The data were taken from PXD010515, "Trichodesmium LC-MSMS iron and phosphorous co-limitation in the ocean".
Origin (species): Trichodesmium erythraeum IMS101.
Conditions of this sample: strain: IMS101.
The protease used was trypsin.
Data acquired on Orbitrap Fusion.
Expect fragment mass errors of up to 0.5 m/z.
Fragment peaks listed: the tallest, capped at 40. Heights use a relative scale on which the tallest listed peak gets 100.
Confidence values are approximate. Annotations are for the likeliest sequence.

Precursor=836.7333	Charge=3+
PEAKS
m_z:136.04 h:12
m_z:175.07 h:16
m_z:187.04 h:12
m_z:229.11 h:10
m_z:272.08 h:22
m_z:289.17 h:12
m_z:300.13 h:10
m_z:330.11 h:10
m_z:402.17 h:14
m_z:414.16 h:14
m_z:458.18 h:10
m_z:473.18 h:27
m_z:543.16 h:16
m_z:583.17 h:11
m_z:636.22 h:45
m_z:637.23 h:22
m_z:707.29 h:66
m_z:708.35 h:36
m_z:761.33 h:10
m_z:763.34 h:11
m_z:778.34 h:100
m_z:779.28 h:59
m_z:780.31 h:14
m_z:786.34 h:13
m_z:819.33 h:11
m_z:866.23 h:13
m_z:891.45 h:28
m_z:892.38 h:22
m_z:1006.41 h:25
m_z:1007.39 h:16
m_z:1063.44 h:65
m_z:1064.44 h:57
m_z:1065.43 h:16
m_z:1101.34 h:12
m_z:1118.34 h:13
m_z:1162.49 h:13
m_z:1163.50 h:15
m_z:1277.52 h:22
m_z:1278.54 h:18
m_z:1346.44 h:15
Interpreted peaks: imm(Y) at 136.04, y1 at 175.07, a3 or y2-17 at 272.08, y2 at 289.17, b3 at 300.13, y3 at 402.17, b4 at 414.16, y4 at 473.18, b5 at 543.16, b6-17 at 583.17, y5 at 636.22, y5 M+1 at 637.23, y6 at 707.29, y6 M+1 at 708.35, y7-17 at 761.33, y7 at 778.34, y7 M+1 at 779.28, b17^2 at 866.23, y8 at 891.45, y9 at 1006.41, y9 M+1 at 1007.39, y10 at 1063.44, b11-17 or b22-18^2 at 1101.34, b11 at 1118.34, y11 at 1162.49, y12 at 1277.52, y12 M+1 at 1278.54, b13 at 1346.44
Possible identities:
- VAENEGSSDQTLDVGDIAAYALNR 99%
Formula: C104H166N30O42
Monoisotopic mass: 2507.1776 Da
Matched intensity: 78%
Cleavages seen: 16 of 23
Protein match: Late competence development protein ComFB (Tery_1169, Q116P4)
Position in protein: 78-101
Organism: Trichodesmium erythraeum
Precursor neutral mass: 2507.178 Da
Order taken from the database: V1-E3, G6-T11